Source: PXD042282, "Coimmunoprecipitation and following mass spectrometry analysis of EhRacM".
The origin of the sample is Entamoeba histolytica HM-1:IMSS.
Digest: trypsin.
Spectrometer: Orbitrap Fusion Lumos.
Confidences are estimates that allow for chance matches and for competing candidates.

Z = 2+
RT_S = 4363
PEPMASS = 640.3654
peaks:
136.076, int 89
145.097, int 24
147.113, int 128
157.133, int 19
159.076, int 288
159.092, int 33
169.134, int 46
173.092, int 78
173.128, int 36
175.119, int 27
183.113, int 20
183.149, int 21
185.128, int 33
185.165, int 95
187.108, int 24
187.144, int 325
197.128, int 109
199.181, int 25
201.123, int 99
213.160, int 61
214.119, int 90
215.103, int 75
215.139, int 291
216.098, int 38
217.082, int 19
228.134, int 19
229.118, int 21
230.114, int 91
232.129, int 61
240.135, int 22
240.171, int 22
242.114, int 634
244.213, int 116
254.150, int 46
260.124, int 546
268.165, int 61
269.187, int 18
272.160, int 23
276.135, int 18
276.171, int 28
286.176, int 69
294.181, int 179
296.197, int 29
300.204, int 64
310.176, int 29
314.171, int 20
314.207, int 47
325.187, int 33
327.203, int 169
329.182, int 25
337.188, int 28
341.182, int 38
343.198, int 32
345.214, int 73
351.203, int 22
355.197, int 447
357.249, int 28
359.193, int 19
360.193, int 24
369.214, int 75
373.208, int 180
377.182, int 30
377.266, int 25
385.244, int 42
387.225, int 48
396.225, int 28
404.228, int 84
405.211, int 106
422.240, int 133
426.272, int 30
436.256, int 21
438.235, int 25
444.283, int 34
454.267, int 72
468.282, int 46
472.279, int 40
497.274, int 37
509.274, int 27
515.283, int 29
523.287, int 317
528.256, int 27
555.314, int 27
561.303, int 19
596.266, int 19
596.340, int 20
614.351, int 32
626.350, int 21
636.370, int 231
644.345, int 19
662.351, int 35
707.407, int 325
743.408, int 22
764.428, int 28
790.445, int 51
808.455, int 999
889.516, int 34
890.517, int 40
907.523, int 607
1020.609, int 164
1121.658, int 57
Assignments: y(1) 147.113, y(2) 294.181, y(3) 422.240, y(4) 523.287, y(5) 636.370, y(6) 707.407, y(7) 808.455, y(8) 907.523, y(8)++ 454.267, y(9) 1020.609, y(10) 1121.658, b(2) 159.076, b(3) 260.124, b(4) 373.208, b(5) 472.279, y(2)-H2O 276.171, y(3)-H2O 404.228, y(3)-NH3 405.211, y(7)-H2O 790.445, y(8)-H2O 889.516, b(3)-H2O 242.114, b(4)-H2O 355.197, b(6)-H2O 555.314, b(7)-H2O 626.350, a(3) 232.129, a(4) 345.214, a(5) 444.283, int(AT-CO) 145.097, int(AL-CO) 157.133, int(AT) 173.092, int(VT-CO) 173.128, int(VT-H2O) 183.113, int(AL) 185.128, int(LV-CO) 185.165, int(TL-CO) 187.144, int(TL-H2O) 197.128, int(VT) 201.123, int(LV) 213.160, int(TL) 215.139, int(TQ) 230.114, int(VTA-H2O) 254.150, int(ATL-H2O) 268.165, int(VTA) 272.160, int(QF) 276.135, int(ATL) 286.176, int(TLV-H2O) 296.197, int(TLV) 314.207, int(LTQ-H2O) 325.187, int(LTQ) 343.198, int(TQF) 377.182, int(ATLV) 385.244, int(TALT) 387.225
Matches: {"SATLVTALTQFK": 0.99}
Mods: none
Formula: C58H98N14O18
Share of listed intensity explained: 81%
Bond coverage: 10 of 11
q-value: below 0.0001